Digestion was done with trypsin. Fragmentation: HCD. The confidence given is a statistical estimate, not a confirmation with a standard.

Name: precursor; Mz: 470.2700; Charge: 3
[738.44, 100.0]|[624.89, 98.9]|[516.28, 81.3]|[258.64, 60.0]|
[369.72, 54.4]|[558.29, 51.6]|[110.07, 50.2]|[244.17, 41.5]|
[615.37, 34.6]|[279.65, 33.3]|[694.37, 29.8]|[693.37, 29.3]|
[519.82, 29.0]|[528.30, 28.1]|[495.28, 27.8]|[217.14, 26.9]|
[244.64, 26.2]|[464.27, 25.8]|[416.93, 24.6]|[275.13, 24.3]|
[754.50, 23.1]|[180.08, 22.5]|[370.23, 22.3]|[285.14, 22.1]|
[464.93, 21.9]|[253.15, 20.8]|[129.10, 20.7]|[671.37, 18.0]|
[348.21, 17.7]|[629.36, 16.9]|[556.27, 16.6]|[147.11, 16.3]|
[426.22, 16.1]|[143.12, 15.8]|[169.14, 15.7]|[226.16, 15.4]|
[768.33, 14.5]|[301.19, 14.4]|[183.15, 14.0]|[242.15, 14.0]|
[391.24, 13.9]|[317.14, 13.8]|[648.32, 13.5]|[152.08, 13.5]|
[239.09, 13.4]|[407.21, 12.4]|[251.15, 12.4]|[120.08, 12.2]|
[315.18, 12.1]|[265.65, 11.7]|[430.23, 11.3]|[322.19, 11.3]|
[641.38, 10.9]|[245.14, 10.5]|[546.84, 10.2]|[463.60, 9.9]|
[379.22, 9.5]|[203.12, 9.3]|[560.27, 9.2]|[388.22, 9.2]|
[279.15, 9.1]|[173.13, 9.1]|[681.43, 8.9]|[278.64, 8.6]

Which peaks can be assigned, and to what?
ion	m/z
y1 +K	147.11
y2 +P	244.17
y3 +F	391.24
y4 +H	528.30
y5 +I	641.38
y6 +P	738.44
y6^2+	369.72
y9^2+ +LQI	546.84
y10^2+ +H	615.37
b1 +[Acetyl]-H	180.08
b2 +H	317.14
b3 +L	430.23
b4 +Q	558.29
b4^2+	279.65
b5 +I	671.37
y1-18	129.10
y2-18	226.16
a1	152.08
prec-18^3+	464.27
internal-PIH	348.21
internal-HLQ	379.22
internal-PIHF	495.28
imm H	110.07
imm F	120.08

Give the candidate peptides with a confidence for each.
{"[Acetyl]-HHLQIPIHFPK": "secure"}

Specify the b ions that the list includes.
b1, b2, b3, b4 and b5.

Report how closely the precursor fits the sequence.
Theory gives m/z 470.2665; the error is then +7.5 ppm.